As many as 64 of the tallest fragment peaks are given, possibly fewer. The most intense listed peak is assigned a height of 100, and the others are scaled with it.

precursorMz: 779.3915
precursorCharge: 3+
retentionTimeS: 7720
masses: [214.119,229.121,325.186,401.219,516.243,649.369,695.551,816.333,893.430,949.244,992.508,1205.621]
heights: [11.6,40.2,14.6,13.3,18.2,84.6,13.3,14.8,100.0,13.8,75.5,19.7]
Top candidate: AIPGFVDGC[+57.0215]TLNVVDEPYTIR
ID confidence: weak, 60%
Alternatives: none found
Observed mass: 2335.153 Da
Peak identities:
NV internal 214.119
y5^2+ 325.186
PGFV internal 401.219
PGFVD internal 516.243
y5 649.369
y8 992.508
y10 1205.621

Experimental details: Sample species: Caenorhabditis elegans. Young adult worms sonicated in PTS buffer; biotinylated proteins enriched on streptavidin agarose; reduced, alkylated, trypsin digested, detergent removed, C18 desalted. Sample details: material: whole animals, neuronal proteins labelled by TurboID; genotype: pkc-1(nj3) loss of function; pan-neuronal TurboID; time: young adult; extract: streptavidin-enriched proteins, total peptides. Digestion of the proteins employed trypsin. The mass spectrometer used was Q Exactive HF, with HCD as the fragmentation method.